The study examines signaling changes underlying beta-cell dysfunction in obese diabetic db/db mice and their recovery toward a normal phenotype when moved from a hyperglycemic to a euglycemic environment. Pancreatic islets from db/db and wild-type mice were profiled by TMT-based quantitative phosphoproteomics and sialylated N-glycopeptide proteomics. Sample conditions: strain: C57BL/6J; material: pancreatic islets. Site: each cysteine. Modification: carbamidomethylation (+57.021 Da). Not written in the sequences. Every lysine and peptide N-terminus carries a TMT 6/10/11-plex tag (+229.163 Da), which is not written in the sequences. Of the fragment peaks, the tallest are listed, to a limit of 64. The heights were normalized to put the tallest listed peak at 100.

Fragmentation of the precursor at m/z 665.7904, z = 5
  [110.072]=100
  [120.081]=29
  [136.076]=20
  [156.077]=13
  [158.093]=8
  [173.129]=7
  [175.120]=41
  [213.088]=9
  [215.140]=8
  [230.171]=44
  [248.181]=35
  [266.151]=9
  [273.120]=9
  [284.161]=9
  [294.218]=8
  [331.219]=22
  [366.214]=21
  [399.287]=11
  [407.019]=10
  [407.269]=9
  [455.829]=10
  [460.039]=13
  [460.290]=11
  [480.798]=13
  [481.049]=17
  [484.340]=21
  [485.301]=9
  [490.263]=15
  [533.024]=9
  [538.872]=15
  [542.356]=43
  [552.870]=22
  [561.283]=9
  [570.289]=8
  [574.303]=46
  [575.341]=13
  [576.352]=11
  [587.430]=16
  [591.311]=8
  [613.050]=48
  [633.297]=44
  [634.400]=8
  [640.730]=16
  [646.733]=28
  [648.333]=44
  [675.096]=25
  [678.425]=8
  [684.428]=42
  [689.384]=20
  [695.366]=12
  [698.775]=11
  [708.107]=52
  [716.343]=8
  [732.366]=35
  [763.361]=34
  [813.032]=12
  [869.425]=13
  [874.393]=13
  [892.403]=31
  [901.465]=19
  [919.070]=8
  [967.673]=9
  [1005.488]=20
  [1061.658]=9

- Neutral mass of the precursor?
  Multiplying (m/z − 1.00728) by 5 gives a neutral mass of 3323.916 Da.

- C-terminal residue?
  Arginine (R).

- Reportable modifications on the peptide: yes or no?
  Yes; deamidation on N18.

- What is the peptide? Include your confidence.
  - KPILGHYKPDTLAVVIEN[+0.9840]GTSIDR [99%]

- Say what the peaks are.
  110.072 (immonium H), 136.076 (immonium Y), 158.093 (y1-NH3), 175.120 (y1), 213.088 (internal PD), 215.140 (internal TL), 230.171 (whole tag), 273.120 (y2-NH3), 294.218 (b1++), 399.287 (b3++), 455.829 (b4++), 484.340 (b5++), 490.263 (y4), 542.356 (b8+++), 552.870 (b6++), 587.430 (b1), 591.311 (y5), 613.050 (b10+++), 634.400 (b7++), 646.733 (b11+++), 648.333 (y6), 684.428 (b12+++), 708.107 (b13+++), 763.361 (y7), 813.032 (b8++), 874.393 (y8-H2O), 892.403 (y8), 919.070 (b10++), 967.673 (b5), 1005.488 (y9), 1061.658 (b13++)

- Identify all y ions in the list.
  y1, y4, y5, y6, y7, y8 and y9.